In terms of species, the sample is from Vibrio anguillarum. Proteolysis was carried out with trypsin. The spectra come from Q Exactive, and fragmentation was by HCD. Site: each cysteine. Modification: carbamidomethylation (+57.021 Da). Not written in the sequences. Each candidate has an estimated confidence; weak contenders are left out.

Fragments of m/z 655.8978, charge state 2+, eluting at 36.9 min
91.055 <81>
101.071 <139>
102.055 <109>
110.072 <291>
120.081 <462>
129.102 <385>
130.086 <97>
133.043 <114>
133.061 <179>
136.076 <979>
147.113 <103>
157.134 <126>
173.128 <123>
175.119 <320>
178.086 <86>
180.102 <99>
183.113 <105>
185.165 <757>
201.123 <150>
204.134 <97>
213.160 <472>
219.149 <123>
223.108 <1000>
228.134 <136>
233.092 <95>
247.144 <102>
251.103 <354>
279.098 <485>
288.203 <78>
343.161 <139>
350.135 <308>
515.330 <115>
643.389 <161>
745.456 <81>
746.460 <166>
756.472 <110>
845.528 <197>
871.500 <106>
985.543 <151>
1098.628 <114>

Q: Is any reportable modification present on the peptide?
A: No modifications to list.

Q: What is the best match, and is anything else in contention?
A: LVLNDIQLNLR
Chance of being right: 0.99

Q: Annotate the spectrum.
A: y1 at 175.119, y2 at 288.203, y4 at 515.330, y5 at 643.389, y6 at 756.472, y7 at 871.500, y8 at 985.543, y9 at 1098.628, b2 at 213.160, a2 at 185.165, internal LND at 343.161, immonium Q at 101.071

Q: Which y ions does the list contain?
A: y1, y2, y4, y5, y6, y7, y8 and y9.

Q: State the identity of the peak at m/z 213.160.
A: For m/z 213.160, the assignment is b2: the first 2 residues (LV), charge 1+.

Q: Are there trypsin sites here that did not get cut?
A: Missed sites: 0.